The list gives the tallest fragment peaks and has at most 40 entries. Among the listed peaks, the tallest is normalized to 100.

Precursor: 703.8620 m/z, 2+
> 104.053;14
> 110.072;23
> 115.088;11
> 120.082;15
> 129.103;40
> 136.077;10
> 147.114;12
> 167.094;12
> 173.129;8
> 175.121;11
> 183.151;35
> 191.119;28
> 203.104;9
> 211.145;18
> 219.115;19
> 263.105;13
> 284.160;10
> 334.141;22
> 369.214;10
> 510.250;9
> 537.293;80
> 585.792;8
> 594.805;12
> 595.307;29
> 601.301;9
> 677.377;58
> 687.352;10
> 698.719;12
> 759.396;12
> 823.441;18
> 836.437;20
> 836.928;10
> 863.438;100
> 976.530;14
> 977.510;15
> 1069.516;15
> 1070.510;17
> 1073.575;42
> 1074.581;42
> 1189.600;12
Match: AFDPIGEPNYRK
ID confidence: very high
Also possible: none found
Elemental formula: C64H95N17O19 | Calculated mass: 1405.6990 Da | Protein: UDP-glucose 6-dehydrogenase (DEACI_2094, A0A8S0WR88) | Protein positions: 345-356 | Species: Acididesulfobacillus acetoxydans | Order taken from the database: A1-F2, P8-R11
Interpreted peaks: 120.082 = immonium F; 129.103 = y1-H2O; 136.077 = immonium Y; 147.114 = y1; 183.151 = PI-CO internal; 191.119 = a2; 211.145 = PI internal; 219.115 = b2; 263.105 = FD internal; 334.141 = b3; 537.293 = y9 2+; 585.792 = y10-H2O 2+; 594.805 = y10 2+; 601.301 = b6; 677.377 = y5; 863.438 = y7; 976.530 = y8; 1073.575 = y9; 1074.581 = y9 iso1

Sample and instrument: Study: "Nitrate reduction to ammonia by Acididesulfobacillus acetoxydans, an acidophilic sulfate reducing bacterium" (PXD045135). The biological material was derived from Acididesulfobacillus acetoxydans. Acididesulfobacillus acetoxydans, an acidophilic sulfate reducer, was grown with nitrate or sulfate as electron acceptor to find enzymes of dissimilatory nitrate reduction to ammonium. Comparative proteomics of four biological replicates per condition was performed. Sample conditions: strain: DSM 29876; material: cells; medium: anoxic basal medium with glycerol and yeast extract; time: mid-exponential phase; treatment: nitrate as electron acceptor (20 mM nitrate). Cleaved with trypsin. Instrument: Orbitrap Exploris 480; fragmentation: HCD.